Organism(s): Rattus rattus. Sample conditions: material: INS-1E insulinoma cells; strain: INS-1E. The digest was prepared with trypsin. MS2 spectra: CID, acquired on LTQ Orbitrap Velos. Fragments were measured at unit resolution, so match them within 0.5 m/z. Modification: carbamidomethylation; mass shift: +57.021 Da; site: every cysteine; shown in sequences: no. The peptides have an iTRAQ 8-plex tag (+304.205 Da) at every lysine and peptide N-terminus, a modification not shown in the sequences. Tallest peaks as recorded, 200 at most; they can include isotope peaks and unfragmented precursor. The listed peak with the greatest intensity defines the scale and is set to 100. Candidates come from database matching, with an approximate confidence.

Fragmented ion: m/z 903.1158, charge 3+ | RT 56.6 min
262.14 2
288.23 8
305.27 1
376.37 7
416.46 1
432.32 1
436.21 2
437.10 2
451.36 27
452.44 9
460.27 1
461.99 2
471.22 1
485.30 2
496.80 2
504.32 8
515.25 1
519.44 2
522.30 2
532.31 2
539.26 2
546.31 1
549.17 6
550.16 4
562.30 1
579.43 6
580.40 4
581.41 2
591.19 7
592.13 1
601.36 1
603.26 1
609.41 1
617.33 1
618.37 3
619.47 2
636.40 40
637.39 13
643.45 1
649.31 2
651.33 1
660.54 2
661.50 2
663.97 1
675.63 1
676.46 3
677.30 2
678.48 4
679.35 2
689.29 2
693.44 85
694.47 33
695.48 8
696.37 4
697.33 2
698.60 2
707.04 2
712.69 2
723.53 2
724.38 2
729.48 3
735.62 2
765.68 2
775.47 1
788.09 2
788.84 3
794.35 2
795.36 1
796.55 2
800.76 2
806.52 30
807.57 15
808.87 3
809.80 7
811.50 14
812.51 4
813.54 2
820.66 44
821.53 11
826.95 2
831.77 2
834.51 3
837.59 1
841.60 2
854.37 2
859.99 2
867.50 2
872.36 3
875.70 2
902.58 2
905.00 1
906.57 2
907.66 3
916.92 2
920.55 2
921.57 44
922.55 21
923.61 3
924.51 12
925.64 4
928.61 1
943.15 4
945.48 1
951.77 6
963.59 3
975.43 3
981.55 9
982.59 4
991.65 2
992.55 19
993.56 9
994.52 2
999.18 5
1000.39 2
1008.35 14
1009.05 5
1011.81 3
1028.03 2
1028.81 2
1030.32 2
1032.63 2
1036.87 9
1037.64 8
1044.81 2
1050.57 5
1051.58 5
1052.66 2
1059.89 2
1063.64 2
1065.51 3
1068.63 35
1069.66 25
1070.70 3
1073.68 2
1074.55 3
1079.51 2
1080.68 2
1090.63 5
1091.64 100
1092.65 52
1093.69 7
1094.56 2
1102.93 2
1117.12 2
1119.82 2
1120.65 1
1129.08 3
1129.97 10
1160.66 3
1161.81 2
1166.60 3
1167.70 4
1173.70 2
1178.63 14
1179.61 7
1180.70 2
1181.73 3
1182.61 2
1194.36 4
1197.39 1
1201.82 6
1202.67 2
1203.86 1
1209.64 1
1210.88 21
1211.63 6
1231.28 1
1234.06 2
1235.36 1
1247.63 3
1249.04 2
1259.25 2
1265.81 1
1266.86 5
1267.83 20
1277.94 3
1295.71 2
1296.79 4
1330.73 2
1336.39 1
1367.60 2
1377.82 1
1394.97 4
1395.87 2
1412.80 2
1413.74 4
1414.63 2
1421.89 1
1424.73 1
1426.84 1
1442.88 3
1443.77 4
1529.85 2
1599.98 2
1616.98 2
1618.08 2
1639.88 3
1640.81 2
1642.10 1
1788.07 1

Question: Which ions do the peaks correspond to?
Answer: 288.23 (y(2)) | 376.37 (b(1)) | 451.36 (y(3)) | 452.44 (y(3) isotope) | 504.32 (b(2)) | 579.43 (y(4)) | 618.37 (y(5)-H2O) | 636.40 (y(5)) | 637.39 (y(5) isotope) | 676.46 (y(6)-NH3) | 677.30 (y(6)-NH3 isotope) | 678.48 (b(4)) | 693.44 (y(6)) | 694.47 (y(6) isotope) | 707.04 (b(11)++) | 806.52 (y(7) or b(5)) | 811.50 (b(13)-H2O++) | 820.66 (b(13)++) | 921.57 (y(8) or b(6)) | 992.55 (b(7)) | 993.56 (b(7) isotope) | 1008.35 (b(16)++) | 1036.87 (b(17)++) | 1068.63 (y(9)) | 1069.66 (y(9) isotope) | 1091.64 (b(8)) | 1092.65 (b(8) isotope) | 1129.08 (b(19)++) | 1160.66 (b(9)-H2O) | 1161.81 (b(9)-H2O isotope) | 1166.60 (y(21)++) | 1178.63 (b(9)) | 1179.61 (b(9) isotope) | 1181.73 (y(10)) | 1182.61 (y(10) isotope) | 1210.88 (b(20)++) | 1295.71 (y(11)) | 1442.88 (y(12)) | 1616.98 (y(14)) | 1618.08 (y(14) isotope) | 1639.88 (b(13)) | 1640.81 (b(13) isotope)

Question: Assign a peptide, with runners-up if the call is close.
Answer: AQSSQDAVSSM(ox)NLFDLGGQYLR (0.99)

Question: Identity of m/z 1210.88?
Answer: m/z 1210.88 is identified as b(20)++, representing the first 20 residues (AQSSQDAVSSMNLFDLGGQY), charge 2+.

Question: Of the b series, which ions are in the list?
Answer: b1, b2, b4, b7, b8, b9, b11, b13, b16, b17, b19 and b20.

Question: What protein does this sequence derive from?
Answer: Poly(U)-binding-splicing factor PUF60 (Puf60, Q9WV25, Rattus norvegicus), residues 282 to 303.

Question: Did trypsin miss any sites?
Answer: Count: 0.